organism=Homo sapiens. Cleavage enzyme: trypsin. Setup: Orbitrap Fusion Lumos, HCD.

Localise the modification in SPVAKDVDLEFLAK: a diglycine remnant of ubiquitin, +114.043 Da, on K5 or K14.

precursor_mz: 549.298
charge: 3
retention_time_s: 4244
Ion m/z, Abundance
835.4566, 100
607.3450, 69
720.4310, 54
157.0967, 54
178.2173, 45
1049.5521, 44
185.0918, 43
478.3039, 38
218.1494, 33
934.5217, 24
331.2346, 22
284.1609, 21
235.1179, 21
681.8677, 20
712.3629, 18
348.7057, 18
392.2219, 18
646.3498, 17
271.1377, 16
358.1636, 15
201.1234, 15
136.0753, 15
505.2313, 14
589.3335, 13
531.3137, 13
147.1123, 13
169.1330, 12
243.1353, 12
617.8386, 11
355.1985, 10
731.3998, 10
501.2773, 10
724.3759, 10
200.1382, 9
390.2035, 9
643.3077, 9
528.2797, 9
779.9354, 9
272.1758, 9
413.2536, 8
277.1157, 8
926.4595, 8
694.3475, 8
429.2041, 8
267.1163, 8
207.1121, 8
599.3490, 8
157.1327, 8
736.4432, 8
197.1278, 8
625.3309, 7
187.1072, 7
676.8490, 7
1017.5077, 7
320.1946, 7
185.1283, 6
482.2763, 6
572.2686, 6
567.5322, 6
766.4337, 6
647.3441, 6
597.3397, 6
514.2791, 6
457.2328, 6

The peptide is SPVAK[+114.0429]DVDLEFLAK, with the modification on K5. The modification must be on K5, not on K14, to fit y5 at 607.3450, y6 at 720.4310 and y7 at 835.4566.

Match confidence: confident
Annotated peaks:
m/z 147.1123: y1
m/z 157.0967: a2
m/z 157.1327: LA-CO internal
m/z 169.1330: PV-CO internal
m/z 185.0918: b2
m/z 185.1283: LA internal
m/z 197.1278: PV internal
m/z 200.1382: y2-H2O
m/z 201.1234: y2-NH3
m/z 218.1494: y2
m/z 243.1353: LE internal
m/z 284.1609: b3
m/z 331.2346: y3
m/z 355.1985: b4
m/z 358.1636: DLE internal
m/z 390.2035: LEF internal
m/z 413.2536: VAK[+114.0429] internal
m/z 457.2328: VDLE internal
m/z 478.3039: y4
m/z 505.2313: DLEF internal
m/z 528.2797: VAK[+114.0429]D internal
m/z 572.2686: K[+114.0429]DVD internal
m/z 589.3335: y5-H2O
m/z 597.3397: b5
m/z 607.3450: y5
m/z 625.3309: PVAK[+114.0429]D internal
m/z 646.3498: y10^2+
m/z 681.8677: y11^2+
m/z 694.3475: b6-H2O
m/z 712.3629: b6
m/z 720.4310: y6
m/z 731.3998: y12^2+
m/z 779.9354: y13^2+
m/z 835.4566: y7
m/z 926.4595: b8
m/z 934.5217: y8
m/z 1049.5521: y9